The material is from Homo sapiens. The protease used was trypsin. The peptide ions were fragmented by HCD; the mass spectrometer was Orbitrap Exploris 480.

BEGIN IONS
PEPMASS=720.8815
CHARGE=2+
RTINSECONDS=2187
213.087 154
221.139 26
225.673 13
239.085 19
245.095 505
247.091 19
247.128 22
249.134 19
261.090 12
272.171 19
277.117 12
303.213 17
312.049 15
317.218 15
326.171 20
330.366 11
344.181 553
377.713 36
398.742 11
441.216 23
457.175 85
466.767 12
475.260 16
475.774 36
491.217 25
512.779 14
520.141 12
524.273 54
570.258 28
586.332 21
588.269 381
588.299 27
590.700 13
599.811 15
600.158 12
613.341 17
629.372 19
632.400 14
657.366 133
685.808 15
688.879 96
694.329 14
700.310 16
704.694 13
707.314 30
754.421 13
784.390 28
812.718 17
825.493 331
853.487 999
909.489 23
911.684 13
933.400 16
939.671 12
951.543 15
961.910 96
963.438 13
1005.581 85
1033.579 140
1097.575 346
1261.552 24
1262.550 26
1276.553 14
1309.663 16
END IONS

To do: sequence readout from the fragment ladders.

At charge 2+, a precursor m/z of 720.8815 gives a neutral mass of 1439.748 Da.

For the y series, read from the C-terminus and start from water plus a proton (19.018):
y2 247.128: +228.110 = a gap (could be D + L/I, or E + V, or M + P, in either order)
y3 344.181: +97.053 = P
y4 491.217: +147.036 = M(+15.99)
y5 588.269: +97.052 = P
y7 784.390: +196.121 = a gap (could be P + V, in either order)
Remainder from the last y ion to MH+: 656.37 = an unread stretch

b ions: N-terminus first, starting mass one proton (1.007):
b? 586.332: +585.325 = an unread stretch
b? 657.366: +71.034 = A
b? 754.421: +97.055 = P
b? 853.487: +99.066 = V
b? 1097.575: +244.088 = a gap (could be D + E, or M(+15.99) + P, in either order)
b? 1309.663: +212.088 = a gap (could be D + P, in either order)
Last b ion to MH+ minus water: 113.08 = L/I

Given the precursor mass, the b ion at 1309.663 and the y ion at 247.128 break bonds that are 115.03 apart: D

Combined: [585.325]APVPM(ox)PDL. These steps give only the mass of each gap. Read L as L or I.

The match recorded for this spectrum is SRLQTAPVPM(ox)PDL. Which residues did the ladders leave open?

- SRLQT: calculated 585.323, observed 585.325
Its calculated mass is 1439.744 Da, and the precursor gives 1439.748.

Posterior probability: 0.99
Interpreted peaks: 247.128 y2 | 344.181 y3 | 491.217 y4 | 588.269 y5 | 784.390 y7 | 586.332 b5 | 657.366 b6 | 754.421 b7 | 377.713 b7^2 | 853.487 b8 | 475.774 b9^2 | 1097.575 b10 | 1309.663 b12 | 326.171 y3-H2O | 524.273 y5-CH4SO | 570.258 y5-H2O | 466.767 b9-H2O^2 | 1033.579 b10-CH4SO | 629.372 a6 | 825.493 a8 | 688.879 precursor-CH4SO^2 | 213.087 internal PD | 245.095 internal PM(ox) | 441.216 internal PVPM(ox) | 457.175 internal PM(ox)PD